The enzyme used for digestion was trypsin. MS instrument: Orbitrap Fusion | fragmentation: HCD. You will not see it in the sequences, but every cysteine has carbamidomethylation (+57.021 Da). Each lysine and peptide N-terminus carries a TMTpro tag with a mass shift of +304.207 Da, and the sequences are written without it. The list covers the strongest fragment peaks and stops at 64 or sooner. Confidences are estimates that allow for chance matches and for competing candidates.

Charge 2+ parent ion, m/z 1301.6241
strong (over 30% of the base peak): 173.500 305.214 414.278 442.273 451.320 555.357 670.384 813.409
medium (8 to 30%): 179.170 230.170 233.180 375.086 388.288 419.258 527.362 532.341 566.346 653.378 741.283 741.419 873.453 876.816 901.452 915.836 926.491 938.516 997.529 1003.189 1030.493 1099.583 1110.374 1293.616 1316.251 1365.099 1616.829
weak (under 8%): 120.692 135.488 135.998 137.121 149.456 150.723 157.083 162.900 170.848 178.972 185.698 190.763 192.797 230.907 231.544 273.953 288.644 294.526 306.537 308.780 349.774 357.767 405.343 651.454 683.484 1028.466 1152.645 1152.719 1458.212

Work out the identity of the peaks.
ion	m/z
b1	442.273
y1	451.320
b3	670.384
y4	813.409
a1	414.278
intact tag	305.214
b2	555.357
y3	653.378
y5	926.491
b4	741.419
y6	997.529
b6	1030.493
b5	901.452
a5	873.453
y2	566.346
a2	527.362

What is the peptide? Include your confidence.
HLDACETMGNATAICSDK, 99%

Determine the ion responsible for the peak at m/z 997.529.
m/z 997.529 corresponds to y6, i.e. the last 6 residues (AICSDK), charge 1+.

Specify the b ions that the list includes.
b1, b2, b3, b4, b5 and b6.

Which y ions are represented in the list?
y1, y2, y3, y4, y5 and y6.